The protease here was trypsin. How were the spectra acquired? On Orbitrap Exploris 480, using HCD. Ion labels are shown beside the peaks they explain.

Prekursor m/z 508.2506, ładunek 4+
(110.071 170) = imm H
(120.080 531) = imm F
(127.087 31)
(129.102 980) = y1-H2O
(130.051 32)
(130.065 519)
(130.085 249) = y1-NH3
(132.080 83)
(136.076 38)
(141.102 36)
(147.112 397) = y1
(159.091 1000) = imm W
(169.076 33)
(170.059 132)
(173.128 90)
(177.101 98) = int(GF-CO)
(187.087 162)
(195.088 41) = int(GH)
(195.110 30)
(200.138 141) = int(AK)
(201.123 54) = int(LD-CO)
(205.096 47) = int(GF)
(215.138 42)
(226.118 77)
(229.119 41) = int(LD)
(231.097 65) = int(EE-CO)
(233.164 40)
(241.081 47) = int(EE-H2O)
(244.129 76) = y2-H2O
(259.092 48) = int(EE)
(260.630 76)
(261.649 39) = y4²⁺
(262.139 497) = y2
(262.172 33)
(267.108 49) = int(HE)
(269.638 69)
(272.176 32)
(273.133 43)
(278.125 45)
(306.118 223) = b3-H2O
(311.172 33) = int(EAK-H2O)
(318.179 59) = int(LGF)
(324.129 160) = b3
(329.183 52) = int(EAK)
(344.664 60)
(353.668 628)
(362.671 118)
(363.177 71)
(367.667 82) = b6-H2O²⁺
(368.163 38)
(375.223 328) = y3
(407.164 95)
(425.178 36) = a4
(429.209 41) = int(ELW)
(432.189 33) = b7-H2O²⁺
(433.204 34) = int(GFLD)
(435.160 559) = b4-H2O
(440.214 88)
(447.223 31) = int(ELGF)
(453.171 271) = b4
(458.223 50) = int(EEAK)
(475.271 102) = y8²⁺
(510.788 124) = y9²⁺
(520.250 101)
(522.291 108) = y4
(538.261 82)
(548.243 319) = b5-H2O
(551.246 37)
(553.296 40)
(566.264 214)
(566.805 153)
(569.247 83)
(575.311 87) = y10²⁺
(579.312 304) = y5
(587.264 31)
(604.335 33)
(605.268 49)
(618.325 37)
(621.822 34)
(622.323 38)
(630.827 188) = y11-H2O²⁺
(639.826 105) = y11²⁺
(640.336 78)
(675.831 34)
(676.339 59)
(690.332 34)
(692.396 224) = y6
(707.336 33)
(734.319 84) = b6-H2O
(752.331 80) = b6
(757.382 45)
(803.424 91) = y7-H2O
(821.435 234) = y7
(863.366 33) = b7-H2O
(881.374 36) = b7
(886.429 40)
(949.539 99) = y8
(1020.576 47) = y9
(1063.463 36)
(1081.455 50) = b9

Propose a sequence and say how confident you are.
1. EGHELWEEAKELGFLDK (99%)

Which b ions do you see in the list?
b3, b4, b6, b7 and b9.